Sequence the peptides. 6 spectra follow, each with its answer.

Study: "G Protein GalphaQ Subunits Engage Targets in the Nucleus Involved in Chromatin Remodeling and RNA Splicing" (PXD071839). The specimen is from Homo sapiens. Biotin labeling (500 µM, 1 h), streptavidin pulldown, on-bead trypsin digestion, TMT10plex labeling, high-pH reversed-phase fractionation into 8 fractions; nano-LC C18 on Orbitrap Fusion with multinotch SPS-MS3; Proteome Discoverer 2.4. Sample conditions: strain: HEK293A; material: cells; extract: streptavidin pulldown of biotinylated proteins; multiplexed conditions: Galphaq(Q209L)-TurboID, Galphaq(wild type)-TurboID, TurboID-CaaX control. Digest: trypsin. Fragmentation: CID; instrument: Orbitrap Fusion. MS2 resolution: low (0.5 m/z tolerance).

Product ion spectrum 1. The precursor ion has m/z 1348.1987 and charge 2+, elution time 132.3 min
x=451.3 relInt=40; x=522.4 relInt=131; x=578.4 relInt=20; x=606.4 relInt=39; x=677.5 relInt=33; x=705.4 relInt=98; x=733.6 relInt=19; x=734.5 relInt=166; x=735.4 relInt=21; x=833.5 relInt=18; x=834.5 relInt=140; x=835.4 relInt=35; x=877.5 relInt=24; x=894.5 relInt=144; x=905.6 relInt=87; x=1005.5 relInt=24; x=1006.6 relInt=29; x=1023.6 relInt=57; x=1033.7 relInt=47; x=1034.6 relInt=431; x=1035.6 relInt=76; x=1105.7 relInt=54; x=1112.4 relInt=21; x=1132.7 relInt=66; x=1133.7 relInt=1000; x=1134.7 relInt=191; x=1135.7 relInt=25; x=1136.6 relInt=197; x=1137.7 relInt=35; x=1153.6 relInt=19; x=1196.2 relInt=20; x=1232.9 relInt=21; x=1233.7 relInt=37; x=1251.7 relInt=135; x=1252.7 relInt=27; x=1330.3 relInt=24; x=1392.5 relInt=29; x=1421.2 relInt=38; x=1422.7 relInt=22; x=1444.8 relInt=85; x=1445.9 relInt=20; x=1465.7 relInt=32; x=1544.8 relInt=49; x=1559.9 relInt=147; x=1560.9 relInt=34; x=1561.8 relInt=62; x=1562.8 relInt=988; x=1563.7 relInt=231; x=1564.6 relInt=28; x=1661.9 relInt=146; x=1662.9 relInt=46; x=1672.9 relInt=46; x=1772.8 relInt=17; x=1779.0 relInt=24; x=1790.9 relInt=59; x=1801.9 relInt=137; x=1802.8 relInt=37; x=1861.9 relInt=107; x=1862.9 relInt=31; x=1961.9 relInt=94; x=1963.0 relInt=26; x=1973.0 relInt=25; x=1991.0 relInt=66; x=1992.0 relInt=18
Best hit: (tmtpro)-GPFVEAEVPDVDLEC(cam)PDAK(tmtpro), probability 0.99
Formula: C107[13C]14H189N23[15N]4O39S | Taxon: Homo sapiens
Peak identities:
451.3	y1
522.4	y2
578.4	a3
606.4	b3
677.5	a4
705.4	b4
734.5	y4
735.4	y4+i
834.5	b5
835.4	b5+i
894.5	y5
905.6	b6
1005.5	y6-H2O
1023.6	y6
1034.6	b7
1035.6	b7+i
1105.7	a8
1133.7	b8
1134.7	b8+i
1136.6	y7
1137.7	y7+i
1233.7	y8-H2O
1251.7	y8
1252.7	y8+i
1444.8	b11
1445.9	b11+i
1465.7	y10
1544.8	y11-H2O
1559.9	b12
1560.9	b12+i
1562.8	y11
1563.7	y11+i
1661.9	y12
1662.9	y12+i
1672.9	b13
1790.9	y13
1801.9	b14
1802.8	b14+i
1861.9	y14
1862.9	y14+i
1961.9	b15
1963.0	b15+i
1973.0	y15-H2O
1991.0	y15
1992.0	y15+i

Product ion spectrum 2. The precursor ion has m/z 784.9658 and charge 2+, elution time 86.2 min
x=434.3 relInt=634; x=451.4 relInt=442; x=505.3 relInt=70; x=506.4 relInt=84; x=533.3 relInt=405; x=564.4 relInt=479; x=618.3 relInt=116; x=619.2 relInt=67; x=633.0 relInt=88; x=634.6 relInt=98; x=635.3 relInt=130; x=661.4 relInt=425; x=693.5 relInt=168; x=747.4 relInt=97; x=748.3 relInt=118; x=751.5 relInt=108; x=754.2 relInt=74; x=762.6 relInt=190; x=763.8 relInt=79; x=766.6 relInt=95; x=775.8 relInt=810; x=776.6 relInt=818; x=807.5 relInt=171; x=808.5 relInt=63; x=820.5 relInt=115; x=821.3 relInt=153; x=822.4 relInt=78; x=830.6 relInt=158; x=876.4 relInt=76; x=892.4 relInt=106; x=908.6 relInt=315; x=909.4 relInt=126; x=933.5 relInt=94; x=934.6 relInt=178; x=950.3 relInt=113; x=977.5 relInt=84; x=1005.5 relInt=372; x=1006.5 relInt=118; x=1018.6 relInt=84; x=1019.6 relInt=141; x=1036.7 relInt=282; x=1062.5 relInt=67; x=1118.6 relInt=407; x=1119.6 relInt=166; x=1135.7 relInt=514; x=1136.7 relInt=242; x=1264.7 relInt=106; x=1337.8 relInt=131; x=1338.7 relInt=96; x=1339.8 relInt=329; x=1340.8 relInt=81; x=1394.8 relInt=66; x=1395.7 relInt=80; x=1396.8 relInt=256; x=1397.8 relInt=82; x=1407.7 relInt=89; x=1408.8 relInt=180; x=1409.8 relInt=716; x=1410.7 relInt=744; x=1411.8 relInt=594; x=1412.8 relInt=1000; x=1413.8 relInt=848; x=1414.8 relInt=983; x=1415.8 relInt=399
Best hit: (tmtpro)-EVQTNELK(tmtpro), probability 0.99
Formula: C56[13C]14H119N13[15N]4O22 | Taxon: Homo sapiens
Peak identities:
434.3	b1
451.4	y1
505.3	a2
533.3	b2
564.4	y2
661.4	b3
693.5	y3
775.8	precursor-H2O(2+)
807.5	y4
808.5	y4+i
876.4	b5
908.6	y5
909.4	y5+i
1005.5	b6
1006.5	b6+i
1018.6	y6-H2O
1019.6	y6-NH3
1036.7	y6
1118.6	b7
1119.6	b7+i
1135.7	y7
1136.7	y7+i

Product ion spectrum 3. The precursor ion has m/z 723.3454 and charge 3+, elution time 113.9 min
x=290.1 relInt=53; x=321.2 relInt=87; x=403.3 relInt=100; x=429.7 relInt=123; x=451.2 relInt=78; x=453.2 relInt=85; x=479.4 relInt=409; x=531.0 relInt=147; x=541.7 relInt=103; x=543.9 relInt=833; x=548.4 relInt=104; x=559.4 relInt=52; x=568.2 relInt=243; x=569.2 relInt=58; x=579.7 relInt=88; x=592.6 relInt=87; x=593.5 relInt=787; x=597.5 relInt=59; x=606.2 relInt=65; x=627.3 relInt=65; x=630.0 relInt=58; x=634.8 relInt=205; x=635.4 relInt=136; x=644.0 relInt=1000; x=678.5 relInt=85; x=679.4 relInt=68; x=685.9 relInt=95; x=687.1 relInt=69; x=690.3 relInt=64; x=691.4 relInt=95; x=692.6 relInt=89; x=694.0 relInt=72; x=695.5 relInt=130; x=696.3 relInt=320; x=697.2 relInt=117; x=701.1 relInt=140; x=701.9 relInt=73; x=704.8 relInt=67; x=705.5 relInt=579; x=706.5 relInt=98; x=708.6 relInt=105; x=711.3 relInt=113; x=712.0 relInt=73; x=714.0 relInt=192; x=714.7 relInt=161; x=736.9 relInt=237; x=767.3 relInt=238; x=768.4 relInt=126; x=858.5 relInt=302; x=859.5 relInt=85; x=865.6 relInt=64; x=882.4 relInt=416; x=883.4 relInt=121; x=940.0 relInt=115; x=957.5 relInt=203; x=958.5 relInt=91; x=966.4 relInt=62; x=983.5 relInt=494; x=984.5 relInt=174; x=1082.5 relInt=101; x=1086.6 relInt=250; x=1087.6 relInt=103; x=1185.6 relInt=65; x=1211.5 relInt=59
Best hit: (tmtpro)-FNEYVEVTDAQDYDR, probability 0.99
Formula: C89[13C]7H139N21[15N]2O34 | Taxon: Homo sapiens
Peak identities:
290.1	y2
453.2	y3
479.4	b5(2+)
541.7	y9(2+)
543.9	b6(2+)
548.4	b2-H2O
568.2	y4
569.2	y4+i
593.5	b7(2+)
597.5	y10-H2O(2+)
606.2	y10(2+)
644.0	b8(2+)
678.5	b3-NH3 or y5-H2O
695.5	b3
696.3	y5
697.2	y5+i
736.9	b10(2+)
767.3	y6
768.4	y6+i
858.5	b4 or b12(2+)
882.4	y7
883.4	y7+i
940.0	b13(2+)
957.5	b5
958.5	b5+i
966.4	y8-NH3
983.5	y8
984.5	y8+i
1082.5	y9
1086.6	b6
1087.6	b6+i
1185.6	b7
1211.5	y10

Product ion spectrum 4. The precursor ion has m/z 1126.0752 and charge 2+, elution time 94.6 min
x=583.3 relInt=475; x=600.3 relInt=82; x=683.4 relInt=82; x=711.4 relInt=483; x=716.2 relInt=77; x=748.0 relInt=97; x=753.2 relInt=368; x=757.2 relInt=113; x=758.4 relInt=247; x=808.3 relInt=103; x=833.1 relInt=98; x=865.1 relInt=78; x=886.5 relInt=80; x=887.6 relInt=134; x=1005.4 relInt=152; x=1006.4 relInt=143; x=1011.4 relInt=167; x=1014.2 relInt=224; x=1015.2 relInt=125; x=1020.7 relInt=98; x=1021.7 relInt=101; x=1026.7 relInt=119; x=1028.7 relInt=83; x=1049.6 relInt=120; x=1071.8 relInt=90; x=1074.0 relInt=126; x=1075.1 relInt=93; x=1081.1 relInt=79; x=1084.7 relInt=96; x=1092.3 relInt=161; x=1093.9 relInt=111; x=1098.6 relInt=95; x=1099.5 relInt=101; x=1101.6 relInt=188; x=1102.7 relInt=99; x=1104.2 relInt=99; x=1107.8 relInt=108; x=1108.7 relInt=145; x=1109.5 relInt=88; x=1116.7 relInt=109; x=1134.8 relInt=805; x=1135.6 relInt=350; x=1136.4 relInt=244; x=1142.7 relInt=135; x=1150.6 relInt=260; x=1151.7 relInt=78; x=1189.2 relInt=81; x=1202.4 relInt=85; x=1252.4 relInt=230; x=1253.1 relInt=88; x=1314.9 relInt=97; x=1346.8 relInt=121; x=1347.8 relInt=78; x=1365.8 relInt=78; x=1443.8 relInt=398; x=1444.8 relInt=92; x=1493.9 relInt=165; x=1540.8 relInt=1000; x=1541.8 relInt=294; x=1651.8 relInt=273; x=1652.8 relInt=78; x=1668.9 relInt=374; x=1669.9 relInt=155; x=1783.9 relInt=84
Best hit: (tmtpro)-YDQPPPVTYQPQQTER, probability 0.99
Formula: C94[13C]7H152N24[15N]2O32 | Taxon: Homo sapiens
Peak identities:
583.3	b2
683.4	a3
711.4	b3
758.4	y6
886.5	y7
1049.6	y8
1084.7	b7-NH3
1101.6	b7
1102.7	b7+i
1150.6	y9
1151.7	y9+i
1346.8	y11
1365.8	b9
1443.8	y12
1444.8	y12+i
1493.9	b10
1540.8	y13
1541.8	y13+i
1651.8	y14-NH3
1652.8	y14-NH3+i
1668.9	y14
1669.9	y14+i
1783.9	y15

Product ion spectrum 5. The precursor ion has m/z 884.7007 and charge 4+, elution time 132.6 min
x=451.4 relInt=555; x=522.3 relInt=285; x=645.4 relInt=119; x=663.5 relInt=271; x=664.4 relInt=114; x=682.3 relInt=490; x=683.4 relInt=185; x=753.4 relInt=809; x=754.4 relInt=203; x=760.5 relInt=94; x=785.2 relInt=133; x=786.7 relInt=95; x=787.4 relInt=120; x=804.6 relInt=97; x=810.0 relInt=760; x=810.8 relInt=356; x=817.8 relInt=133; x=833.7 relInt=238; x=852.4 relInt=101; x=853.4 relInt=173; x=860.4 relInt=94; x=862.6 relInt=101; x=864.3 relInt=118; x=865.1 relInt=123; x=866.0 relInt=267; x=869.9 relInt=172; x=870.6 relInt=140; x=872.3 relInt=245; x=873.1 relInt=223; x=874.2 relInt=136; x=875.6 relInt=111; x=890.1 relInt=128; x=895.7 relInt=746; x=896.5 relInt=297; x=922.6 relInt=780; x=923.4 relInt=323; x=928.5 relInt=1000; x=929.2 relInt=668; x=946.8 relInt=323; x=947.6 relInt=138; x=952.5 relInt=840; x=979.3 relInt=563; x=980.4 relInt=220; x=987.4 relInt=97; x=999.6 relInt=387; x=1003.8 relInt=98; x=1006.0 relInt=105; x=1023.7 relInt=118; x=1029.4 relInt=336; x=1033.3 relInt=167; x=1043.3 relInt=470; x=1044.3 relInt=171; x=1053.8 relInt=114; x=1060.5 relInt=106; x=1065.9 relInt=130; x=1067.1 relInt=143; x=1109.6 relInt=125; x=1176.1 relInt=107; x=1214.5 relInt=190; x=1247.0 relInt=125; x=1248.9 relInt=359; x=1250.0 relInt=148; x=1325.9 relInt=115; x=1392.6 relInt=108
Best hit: (tmtpro)-TPGAVNAC(cam)HLSC(cam)SALLQDNIADAVAC(cam)AK(tmtpro), probability 0.99
Formula: C136[13C]14H249N39[15N]4O48S3 | Taxon: Homo sapiens
Peak identities:
451.4	y1
522.3	y2
663.5	b10(2+)
682.3	y3
683.4	y3+i
753.4	y4
754.4	y4+i
852.4	y5
866.0	b14(2+)
922.6	b15(2+)
979.3	b16(2+)
1043.3	b17(2+)
1109.6	y8

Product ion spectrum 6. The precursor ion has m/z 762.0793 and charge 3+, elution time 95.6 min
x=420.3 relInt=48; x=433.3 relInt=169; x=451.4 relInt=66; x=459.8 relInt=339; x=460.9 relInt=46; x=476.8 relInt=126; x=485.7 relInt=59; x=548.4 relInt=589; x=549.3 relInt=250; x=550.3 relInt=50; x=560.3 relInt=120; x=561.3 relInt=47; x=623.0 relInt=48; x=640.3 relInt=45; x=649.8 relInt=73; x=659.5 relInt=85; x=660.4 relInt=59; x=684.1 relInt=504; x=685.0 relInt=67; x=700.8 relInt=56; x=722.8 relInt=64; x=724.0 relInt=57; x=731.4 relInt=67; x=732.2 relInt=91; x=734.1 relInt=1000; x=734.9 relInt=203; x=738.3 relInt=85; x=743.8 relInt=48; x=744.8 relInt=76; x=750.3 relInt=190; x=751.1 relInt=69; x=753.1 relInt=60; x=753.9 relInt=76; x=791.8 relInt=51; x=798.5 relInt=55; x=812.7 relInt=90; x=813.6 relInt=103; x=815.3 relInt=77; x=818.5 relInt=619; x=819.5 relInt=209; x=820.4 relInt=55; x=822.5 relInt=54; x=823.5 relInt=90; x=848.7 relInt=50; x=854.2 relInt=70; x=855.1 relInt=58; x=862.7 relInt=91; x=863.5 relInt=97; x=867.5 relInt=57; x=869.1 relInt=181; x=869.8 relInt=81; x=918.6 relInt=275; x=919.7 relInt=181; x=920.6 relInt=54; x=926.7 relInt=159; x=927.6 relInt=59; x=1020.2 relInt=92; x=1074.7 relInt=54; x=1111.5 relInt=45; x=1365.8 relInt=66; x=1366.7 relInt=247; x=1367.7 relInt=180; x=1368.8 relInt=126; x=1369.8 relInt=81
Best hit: (tmtpro)-QPC(cam)QPPPQEPC(cam)IPK(tmtpro), probability 0.90
Formula: C88[13C]14H164N22[15N]4O28S2
Peak identities:
433.3	b1
451.4	y1
459.8	y5(2+)
548.4	y2
549.3	y2+i
684.1	b9(2+)
732.2	b10(2+)
734.1	y10(2+)
812.7	b11(2+)
818.5	b4
819.5	b4+i
869.1	b12(2+) or y12-H2O(2+)
918.6	y5
919.7	y5+i
926.7	y13(2+)
1366.7	b9
1367.7	b9+i